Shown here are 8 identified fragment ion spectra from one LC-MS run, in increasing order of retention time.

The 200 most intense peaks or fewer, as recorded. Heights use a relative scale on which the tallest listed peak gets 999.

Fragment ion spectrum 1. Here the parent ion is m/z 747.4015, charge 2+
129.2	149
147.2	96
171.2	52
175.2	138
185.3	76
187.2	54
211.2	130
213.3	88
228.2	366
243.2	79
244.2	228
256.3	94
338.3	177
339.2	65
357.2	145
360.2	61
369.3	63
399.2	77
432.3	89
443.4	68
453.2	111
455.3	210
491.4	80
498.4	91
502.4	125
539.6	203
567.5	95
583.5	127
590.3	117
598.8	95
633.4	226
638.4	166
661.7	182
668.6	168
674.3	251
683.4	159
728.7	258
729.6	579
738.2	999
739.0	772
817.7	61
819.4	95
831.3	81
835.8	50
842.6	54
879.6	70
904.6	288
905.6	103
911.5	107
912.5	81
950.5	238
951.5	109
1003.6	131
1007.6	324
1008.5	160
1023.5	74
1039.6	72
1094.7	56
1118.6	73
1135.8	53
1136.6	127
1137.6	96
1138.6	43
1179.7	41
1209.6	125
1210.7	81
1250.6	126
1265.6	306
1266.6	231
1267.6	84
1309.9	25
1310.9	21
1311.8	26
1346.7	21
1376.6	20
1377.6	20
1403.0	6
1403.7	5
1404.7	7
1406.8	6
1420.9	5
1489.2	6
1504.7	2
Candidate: FPDMVHALKPNPK
Certainty: 99%
Alternative assignments: none
Peak labels:
- y1, 147.2
- y2, 244.2
- y4, 455.3
- y5, 583.5
- y8, 904.6
- y8++, 453.2
- y9, 1003.6
- y9++, 502.4
- y12, 1346.7
- b3, 360.2
- b4, 491.4
- b5, 590.3
- b8, 911.5
- b9, 1039.6
- b10, 1136.6
- b11, 1250.6
- y1-H2O, 129.2
- b10-H2O, 1118.6
- y12++ or b12++, 674.3
- parent-H2O++, 738.2
- y8 isotope, 905.6
- b10 isotope, 1137.6

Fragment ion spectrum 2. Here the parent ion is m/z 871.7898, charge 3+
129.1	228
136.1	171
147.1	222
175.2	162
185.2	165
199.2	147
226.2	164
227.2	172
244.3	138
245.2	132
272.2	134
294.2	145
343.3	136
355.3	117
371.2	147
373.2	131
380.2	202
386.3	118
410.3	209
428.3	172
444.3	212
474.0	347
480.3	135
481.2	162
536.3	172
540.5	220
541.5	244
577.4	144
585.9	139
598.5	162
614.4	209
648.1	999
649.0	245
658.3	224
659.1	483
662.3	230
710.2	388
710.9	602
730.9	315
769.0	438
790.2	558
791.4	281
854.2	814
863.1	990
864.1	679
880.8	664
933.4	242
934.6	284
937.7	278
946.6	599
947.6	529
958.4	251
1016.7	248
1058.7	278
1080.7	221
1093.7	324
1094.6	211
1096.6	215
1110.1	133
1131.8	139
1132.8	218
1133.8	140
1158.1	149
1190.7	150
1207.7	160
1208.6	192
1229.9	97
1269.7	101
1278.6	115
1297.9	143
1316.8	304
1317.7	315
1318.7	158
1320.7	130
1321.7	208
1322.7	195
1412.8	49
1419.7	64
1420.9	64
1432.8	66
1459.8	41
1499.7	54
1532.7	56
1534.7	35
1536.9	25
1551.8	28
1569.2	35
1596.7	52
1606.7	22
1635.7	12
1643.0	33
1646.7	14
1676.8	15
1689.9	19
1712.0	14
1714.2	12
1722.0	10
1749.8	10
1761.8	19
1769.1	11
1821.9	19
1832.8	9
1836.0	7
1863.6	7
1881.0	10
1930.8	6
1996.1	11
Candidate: EGLQANQLPQFAPSSVPASSTVEKK
Certainty: 90%
Alternative assignments: none
Peak labels:
- y1, 147.1
- y9, 946.6
- y9++, 474.0
- y11, 1132.8
- y13, 1316.8
- y13++, 659.1
- y15, 1534.7
- y17++, 880.8
- y21++, 1093.7
- b4, 428.3
- b7++, 371.2
- b8, 854.2
- b10++, 540.5
- b12, 1297.9
- b18, 1836.0
- y1-H2O, 129.1
- y3-H2O, 386.3
- b4-H2O, 410.3
- b5-H2O, 481.2
- b9-H2O, 933.4
- b9-NH3, 934.6
- b11-H2O, 1208.6
- b15-NH3, 1551.8
- b22-H2O++, 1096.6
- a3, 272.2
- y11 isotope, 1133.8
- y13 isotope, 1317.7

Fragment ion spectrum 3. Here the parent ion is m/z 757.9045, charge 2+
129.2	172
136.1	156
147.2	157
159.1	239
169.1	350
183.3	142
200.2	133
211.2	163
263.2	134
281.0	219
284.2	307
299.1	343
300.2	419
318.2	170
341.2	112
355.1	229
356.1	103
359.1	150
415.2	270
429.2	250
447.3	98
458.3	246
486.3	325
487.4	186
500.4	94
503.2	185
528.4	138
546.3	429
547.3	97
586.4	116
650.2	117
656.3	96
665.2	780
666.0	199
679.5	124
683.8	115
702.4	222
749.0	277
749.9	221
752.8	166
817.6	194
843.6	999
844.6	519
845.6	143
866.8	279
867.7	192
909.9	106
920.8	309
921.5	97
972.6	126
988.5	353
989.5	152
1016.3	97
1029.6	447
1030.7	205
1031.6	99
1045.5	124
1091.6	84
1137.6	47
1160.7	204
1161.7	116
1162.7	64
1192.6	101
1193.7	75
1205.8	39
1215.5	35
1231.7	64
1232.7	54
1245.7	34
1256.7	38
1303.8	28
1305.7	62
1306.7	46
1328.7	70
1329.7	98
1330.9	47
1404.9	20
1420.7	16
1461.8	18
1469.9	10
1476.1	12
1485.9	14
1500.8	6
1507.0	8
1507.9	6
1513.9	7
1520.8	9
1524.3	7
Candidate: SVPAMWPSLVQTAK
Certainty: 99%
Alternative assignments: none
Peak labels:
- y1, 147.2
- y4, 447.3
- y5, 546.3
- y8, 843.6
- y9, 1029.6
- y10, 1160.7
- y11, 1231.7
- y12, 1328.7
- y12++, 665.2
- b3, 284.2
- b4, 355.1
- b5, 486.3
- y1-H2O, 129.2
- y2-H2O, 200.2
- y5-H2O, 528.4
- b2-H2O, 169.1
- a5, 458.3
- parent-H2O++, 749.0
- y5 isotope, 547.3
- y8 isotope, 844.6
- y9 isotope, 1030.7
- y10 isotope, 1161.7
- y11 isotope, 1232.7

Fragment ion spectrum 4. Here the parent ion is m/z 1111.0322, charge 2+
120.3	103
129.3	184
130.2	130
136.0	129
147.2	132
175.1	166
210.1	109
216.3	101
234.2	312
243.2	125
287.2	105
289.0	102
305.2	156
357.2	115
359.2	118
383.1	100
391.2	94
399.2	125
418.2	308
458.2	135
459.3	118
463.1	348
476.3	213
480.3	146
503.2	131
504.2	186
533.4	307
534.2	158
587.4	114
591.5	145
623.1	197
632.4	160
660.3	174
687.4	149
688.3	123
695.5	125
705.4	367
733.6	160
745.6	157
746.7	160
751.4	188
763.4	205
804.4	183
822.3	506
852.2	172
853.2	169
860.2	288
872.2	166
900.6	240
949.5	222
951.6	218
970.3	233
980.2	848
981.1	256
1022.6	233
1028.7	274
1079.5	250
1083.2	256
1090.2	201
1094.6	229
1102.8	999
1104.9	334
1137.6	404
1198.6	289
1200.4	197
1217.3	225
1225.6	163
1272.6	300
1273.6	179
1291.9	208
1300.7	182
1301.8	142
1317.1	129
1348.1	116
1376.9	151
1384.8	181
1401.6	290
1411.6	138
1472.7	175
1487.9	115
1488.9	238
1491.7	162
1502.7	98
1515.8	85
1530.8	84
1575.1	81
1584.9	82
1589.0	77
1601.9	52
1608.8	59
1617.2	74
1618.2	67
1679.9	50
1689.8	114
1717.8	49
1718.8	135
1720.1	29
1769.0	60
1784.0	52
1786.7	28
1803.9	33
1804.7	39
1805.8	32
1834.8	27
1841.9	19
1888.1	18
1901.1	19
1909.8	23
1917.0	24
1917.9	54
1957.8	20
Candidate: FDAGLTESQMIQHMVDLASK
Certainty: 99%
Alternative assignments: none
Peak labels:
- y1, 147.2
- y2, 234.2
- y3, 305.2
- y4, 418.2
- y5, 533.4
- y6, 632.4
- y7, 763.4
- y8, 900.6
- y9, 1028.7
- y11, 1272.6
- y13, 1487.9
- y15, 1717.8
- y17, 1888.1
- y18++, 980.2
- b4, 391.2
- b5, 504.2
- b9, 949.5
- b16, 1803.9
- b17, 1917.0
- y1-H2O, 129.3
- y3-H2O, 287.2
- b6-H2O, 587.4
- b16-NH3, 1786.7
- a5, 476.3
- y11 isotope, 1273.6
- b16 isotope, 1804.7

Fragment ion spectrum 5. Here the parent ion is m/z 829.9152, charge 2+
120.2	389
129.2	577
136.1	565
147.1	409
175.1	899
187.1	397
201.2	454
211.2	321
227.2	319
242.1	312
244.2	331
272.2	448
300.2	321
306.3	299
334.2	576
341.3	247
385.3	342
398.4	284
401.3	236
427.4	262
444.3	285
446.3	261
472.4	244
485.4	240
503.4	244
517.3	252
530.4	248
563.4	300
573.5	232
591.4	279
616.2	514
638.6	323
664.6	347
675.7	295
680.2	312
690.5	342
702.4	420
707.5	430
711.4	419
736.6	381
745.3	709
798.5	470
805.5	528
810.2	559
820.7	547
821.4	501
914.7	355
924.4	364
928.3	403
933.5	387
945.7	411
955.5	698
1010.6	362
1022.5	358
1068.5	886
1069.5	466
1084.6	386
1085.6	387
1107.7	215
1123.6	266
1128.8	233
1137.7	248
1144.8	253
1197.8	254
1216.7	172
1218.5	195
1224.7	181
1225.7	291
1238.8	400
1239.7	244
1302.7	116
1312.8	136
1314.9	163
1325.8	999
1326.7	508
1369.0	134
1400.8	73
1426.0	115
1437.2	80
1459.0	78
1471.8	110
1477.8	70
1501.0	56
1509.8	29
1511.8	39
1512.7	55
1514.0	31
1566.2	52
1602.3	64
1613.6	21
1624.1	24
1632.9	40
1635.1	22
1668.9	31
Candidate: FWSGLLEDYYLPR
Certainty: 99%
Alternative assignments: none
Peak labels:
- y1, 175.1
- y2, 272.2
- y3, 385.3
- y5, 711.4
- y7, 955.5
- y8, 1068.5
- y10, 1238.8
- y11, 1325.8
- y12, 1511.8
- b2, 334.2
- y4-H2O, 530.4
- a2, 306.3
- b5 or y9++, 591.4
- parent-H2O++, 820.7
- immonium Y, 136.1
- y8 isotope, 1069.5
- y10 isotope, 1239.7
- y11 isotope, 1326.7

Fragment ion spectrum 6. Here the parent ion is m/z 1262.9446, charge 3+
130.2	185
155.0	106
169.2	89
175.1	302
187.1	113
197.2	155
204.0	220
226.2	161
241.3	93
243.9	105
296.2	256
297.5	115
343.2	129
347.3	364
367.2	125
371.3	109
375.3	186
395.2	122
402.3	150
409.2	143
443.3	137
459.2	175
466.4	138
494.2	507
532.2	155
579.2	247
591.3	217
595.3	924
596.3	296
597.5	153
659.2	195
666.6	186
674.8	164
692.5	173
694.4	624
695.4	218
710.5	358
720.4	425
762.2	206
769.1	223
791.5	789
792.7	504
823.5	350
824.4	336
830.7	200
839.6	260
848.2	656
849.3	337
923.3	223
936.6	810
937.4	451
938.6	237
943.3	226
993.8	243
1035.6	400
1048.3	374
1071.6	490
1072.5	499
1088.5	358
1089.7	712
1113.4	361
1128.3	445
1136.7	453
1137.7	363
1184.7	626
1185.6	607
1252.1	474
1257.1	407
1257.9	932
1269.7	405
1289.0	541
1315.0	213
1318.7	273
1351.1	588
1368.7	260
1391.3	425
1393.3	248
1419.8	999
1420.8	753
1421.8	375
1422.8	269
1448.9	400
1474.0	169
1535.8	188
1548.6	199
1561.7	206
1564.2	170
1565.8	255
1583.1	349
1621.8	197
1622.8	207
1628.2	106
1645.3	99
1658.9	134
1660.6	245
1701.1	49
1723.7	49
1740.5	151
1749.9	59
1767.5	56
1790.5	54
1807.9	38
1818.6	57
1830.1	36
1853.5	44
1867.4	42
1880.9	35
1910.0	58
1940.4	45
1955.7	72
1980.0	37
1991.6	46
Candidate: QEGSAADSDKVPTPVVIIDQDSDPDATVLEVTFGDR
Certainty: 99%
Alternative assignments: none
Peak labels:
- y1, 175.1
- y3, 347.3
- y4, 494.2
- y5, 595.3
- y6, 694.4
- y7, 823.5
- y8, 936.6
- y9, 1035.6
- y10, 1136.7
- y13, 1419.8
- y13++, 710.5
- y15, 1621.8
- y18, 1980.0
- y35++, 1830.1
- b4, 402.3
- b11, 1088.5
- b14++, 692.5
- b16++, 791.5
- b17++, 848.2
- b18, 1807.9
- b23++, 1184.7
- b13-NH3, 1269.7
- b29-H2O++, 1474.0
- b34-H2O++, 1740.5
- parent-H2O+++, 1257.1
- y5 isotope, 596.3
- y6 isotope, 695.4
- y8 isotope, 937.4
- y10 isotope, 1137.7
- y13 isotope, 1420.8
- y15 isotope, 1622.8

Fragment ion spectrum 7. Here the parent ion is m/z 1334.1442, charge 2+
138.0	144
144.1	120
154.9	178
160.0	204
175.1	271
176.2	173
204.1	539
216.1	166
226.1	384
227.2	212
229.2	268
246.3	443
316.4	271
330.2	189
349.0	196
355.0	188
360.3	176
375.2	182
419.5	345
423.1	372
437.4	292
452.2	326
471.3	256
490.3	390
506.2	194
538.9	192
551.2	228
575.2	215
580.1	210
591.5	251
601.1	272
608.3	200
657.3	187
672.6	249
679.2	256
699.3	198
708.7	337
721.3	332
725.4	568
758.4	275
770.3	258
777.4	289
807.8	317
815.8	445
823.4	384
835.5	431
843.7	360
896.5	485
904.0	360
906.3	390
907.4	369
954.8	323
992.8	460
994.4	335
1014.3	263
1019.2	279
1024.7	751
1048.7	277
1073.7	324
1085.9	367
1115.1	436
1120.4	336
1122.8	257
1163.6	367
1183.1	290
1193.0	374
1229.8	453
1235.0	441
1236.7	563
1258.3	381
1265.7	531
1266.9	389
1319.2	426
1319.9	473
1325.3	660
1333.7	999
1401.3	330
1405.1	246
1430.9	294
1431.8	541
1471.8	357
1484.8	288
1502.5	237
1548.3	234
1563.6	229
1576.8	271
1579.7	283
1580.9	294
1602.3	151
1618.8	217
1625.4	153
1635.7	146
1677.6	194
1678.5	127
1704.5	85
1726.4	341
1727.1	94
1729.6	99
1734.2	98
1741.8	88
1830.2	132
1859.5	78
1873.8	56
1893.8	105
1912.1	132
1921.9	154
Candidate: VENQEGVANFDDILVNSDAFMIAR
Certainty: 99%
Alternative assignments: none
Peak labels:
- y1, 175.1
- y2, 246.3
- y4, 490.3
- y7, 823.4
- y9, 1024.7
- y11, 1236.7
- y14, 1579.7
- y15, 1727.1
- y17, 1912.1
- b2, 229.2
- b4, 471.3
- b6, 657.3
- b13, 1431.8
- parent-H2O++, 1325.3
- y14 isotope, 1580.9

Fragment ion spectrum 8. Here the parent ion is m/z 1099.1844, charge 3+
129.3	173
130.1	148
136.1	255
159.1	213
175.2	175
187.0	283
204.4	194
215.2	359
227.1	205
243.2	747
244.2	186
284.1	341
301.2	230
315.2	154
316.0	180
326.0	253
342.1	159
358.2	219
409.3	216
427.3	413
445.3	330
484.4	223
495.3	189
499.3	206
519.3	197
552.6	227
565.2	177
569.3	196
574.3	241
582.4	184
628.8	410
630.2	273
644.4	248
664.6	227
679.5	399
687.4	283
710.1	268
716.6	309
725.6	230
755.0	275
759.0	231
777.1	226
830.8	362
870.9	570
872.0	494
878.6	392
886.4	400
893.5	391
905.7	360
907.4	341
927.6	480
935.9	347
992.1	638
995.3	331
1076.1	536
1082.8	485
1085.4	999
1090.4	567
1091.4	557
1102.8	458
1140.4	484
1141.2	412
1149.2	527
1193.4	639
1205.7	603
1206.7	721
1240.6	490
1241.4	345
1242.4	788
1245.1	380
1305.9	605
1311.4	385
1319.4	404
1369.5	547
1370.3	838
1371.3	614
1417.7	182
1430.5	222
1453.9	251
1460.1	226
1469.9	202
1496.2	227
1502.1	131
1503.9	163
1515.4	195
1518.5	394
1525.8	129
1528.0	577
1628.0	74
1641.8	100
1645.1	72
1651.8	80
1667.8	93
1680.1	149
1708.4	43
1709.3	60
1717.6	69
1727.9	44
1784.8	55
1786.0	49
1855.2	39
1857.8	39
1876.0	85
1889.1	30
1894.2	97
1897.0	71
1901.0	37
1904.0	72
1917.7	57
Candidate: IEDSIEQAIQWLEGNQLAEADEFEDKM(ox)K
Certainty: 99%
Alternative assignments: none
Peak labels:
- y15++, 870.9
- y17++, 992.1
- y18++, 1085.4
- y19++, 1149.2
- y20++, 1205.7
- y23++, 1369.5
- y25++, 1469.9
- b2, 243.2
- b3, 358.2
- b4, 445.3
- b6, 687.4
- b8, 886.4
- b16, 1855.2
- b22++, 1242.4
- b26++, 1502.1
- y4-H2O, 519.3
- a2, 215.2
- immonium W, 159.1

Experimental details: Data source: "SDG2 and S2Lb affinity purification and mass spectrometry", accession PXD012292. Biological source: Arabidopsis thaliana. Anti-GFP or anti-MYC trap immunoprecipitation from 10-day-old seedlings in modified RIPA buffer; single SDS-PAGE gel slice, in-gel trypsin/LysC digestion; nanoLC C18 100-min gradient on Orbitrap Fusion, HCD MS/MS in ion trap. Sample conditions: material: seedlings; time: 10 days old. Protease: trypsin. Run on Orbitrap Fusion. The fragment scans are low resolution (about ±0.5 m/z).